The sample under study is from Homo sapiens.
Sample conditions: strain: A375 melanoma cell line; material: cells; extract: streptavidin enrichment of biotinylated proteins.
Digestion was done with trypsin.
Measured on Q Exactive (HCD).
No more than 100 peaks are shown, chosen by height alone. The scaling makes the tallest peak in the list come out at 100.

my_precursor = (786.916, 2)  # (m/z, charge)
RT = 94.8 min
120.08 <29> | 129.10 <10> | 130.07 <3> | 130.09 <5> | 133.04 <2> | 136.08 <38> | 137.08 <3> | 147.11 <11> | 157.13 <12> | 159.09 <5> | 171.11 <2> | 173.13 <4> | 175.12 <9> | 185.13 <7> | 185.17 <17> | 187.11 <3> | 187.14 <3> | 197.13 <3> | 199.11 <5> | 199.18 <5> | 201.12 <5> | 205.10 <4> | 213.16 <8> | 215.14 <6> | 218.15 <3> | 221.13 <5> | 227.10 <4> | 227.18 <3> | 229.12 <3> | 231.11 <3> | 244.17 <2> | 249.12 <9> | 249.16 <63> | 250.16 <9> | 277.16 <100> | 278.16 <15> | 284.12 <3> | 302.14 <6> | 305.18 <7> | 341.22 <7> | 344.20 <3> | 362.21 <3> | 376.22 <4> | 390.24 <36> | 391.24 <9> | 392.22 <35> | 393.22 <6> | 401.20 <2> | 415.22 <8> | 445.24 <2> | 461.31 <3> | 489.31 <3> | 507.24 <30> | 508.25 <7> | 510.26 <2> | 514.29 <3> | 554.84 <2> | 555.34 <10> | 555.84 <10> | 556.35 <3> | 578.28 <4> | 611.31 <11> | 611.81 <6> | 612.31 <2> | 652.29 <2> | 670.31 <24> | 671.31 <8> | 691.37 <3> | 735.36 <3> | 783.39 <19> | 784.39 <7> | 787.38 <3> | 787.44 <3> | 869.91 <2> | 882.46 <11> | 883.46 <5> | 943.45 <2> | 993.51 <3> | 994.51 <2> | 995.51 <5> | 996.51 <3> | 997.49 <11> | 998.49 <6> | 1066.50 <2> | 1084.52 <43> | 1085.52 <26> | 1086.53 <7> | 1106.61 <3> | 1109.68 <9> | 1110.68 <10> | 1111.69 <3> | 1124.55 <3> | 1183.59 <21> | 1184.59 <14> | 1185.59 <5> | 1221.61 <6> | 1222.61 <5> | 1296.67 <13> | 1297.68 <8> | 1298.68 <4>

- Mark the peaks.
  y1 +K 147.11 | y2 +A 218.15 | y3 +S 305.18 | y4 +S 392.22 | y5 +N(deam) 507.24 | y6 +Y 670.31 | y7 +L 783.39 | y8 +V 882.46 | y9 +D 997.49 | y10 +S 1084.52 | y11 +V 1183.59 | y12 +L 1296.67 | b2 +LY 277.16 | b3 +L 390.24 | b4 +V 489.31 | b6 +SD 691.37 | y1-H2O 129.10 | y1-NH3 130.09 | y2-NH3 201.12 | y6-H2O 652.29 | y10-H2O 1066.50 | a2 249.16 | a4 461.31 | int LV-CO 185.17 | int VS 187.11 | int LV 213.16 | int VSD-H2O 284.12 | int VSD 302.14 | int YLV 376.22 | int VSDV 401.20 | int LVSD 415.22 | imm Y 136.08 | imm Y M+1 137.08 | a2 M+1 250.16 | b2 M+1 278.16 | b3 M+1 391.24 | y4 M+1 393.22 | y5 M+1 508.25 | y6 M+1 671.31 | y7 M+1 784.39 | y8 M+1 883.46 | y9 M+1 998.49 | y10 M+1 1085.52 | y10 M+2 1086.53 | y11 M+1 1184.59 | y11 M+2 1185.59 | y12 M+1 1297.68 | y12 M+2 1298.68

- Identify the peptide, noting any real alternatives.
  LYLVSDVLYN(deam)SSAK
Confidence in the match: 0.99

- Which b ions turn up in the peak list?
  b2, b3, b4 and b6.

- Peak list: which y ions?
  y1, y2, y3, y4, y5, y6, y7, y8, y9, y10, y11 and y12.

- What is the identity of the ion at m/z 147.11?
  What appears at m/z 147.11 is y1, namely the last residue (K), charge 1+.

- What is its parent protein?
  U2 snRNP-associated SURP motif-containing protein (U2SURP, O15042), residues 595 to 608.